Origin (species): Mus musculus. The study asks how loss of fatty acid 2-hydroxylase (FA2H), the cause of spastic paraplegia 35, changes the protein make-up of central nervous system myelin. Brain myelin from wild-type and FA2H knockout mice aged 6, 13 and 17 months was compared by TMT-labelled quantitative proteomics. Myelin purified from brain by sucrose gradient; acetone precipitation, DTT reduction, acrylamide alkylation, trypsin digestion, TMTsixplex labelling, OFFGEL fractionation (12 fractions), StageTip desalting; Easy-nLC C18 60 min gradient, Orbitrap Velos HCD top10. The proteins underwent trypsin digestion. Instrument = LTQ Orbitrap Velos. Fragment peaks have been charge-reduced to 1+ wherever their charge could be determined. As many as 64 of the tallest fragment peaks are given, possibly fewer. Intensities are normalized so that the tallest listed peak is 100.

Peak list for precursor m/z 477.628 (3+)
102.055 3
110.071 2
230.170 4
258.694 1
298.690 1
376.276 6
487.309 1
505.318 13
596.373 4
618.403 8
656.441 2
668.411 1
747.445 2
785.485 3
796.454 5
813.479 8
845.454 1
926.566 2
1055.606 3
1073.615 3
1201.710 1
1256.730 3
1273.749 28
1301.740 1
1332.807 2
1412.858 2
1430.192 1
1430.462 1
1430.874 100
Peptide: (tmt)-RINAEIEK(tmt) (99%)
Modified residues: a TMT 6/10/11-plex tag on the N-terminus and a TMT 6/10/11-plex tag on K8 | Formula: C57[13C]8H113N15[15N]2O18 | Matched intensity: 77% | Protein: Guanine nucleotide-binding protein subunit alpha-11 (Gna11, P21278) | Position in protein: 20-27 | Observed mass: 1429.862 Da | Order not fixed by the main ion series: R1-A4
Peak assignments:
y(1) 376.276
y(2) 505.318
y(3) 618.403
y(4) 747.445
b(5) 813.479
b(6) 926.566
b(7) 1055.606
y(2)-18 487.309
b(3)-17 596.373
b(3)-17^2+ 298.690
b(5)-17 796.454
a(5) 785.485
precursor 1430.874
immonium E 102.055
whole tag 230.170